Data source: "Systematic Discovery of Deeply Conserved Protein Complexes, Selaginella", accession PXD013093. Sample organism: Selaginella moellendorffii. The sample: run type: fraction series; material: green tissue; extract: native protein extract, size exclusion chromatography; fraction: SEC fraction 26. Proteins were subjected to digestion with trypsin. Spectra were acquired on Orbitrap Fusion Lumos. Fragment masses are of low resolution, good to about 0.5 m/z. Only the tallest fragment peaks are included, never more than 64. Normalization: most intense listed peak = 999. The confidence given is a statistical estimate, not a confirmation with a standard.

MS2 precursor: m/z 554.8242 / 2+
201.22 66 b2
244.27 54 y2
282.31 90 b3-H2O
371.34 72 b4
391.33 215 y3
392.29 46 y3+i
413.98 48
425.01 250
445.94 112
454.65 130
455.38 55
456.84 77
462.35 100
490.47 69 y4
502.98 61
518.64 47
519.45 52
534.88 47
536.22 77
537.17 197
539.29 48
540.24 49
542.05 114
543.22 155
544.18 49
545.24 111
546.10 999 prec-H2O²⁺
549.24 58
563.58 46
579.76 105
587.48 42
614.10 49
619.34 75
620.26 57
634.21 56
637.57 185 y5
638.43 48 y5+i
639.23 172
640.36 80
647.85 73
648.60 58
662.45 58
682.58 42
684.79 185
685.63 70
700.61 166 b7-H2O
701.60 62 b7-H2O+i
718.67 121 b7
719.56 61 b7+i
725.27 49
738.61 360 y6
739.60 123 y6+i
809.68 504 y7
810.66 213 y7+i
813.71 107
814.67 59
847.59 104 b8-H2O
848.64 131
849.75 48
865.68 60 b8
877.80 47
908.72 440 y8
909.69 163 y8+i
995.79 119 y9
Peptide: LSVATFVFPK, probability 99%
Mods: none; Elemental formula: C55H85N11O13; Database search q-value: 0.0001; Protein: 2-oxoacid-dependent dioxygenase (SELMODRAFT_453301, D8R9B8); Residues: 291-300; Species: Selaginella moellendorffii; Measured neutral mass: 1107.634 Da; Residues whose order the peaks leave open: P9-K10